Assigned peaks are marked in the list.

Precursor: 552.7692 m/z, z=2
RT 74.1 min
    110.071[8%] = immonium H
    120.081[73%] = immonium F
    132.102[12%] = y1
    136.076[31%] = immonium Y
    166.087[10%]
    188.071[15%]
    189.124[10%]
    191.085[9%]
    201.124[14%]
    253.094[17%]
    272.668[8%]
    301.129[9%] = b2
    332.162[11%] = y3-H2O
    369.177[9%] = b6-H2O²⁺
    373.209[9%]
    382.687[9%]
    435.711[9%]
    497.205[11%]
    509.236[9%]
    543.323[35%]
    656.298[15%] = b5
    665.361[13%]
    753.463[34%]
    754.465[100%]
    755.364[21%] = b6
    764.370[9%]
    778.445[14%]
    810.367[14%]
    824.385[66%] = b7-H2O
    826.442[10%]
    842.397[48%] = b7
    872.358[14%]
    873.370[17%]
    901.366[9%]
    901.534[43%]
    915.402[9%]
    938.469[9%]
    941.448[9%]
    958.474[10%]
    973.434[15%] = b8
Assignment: YHAHFVSML [confident]
Modified residues: none; Chemical formula: C52H73N13O12S; Error: +1.5 ppm; From protein: DENN domain-containing protein 3 (DENND3, A2RUS2); Stretches of unproven order: Y1-H2, A3-F5

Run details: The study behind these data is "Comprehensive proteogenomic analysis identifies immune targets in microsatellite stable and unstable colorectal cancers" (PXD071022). The sample was prepared from Homo sapiens. Prep note: protease digestion skipped. The mass spectrometer used for acquisition was Orbitrap Ascend.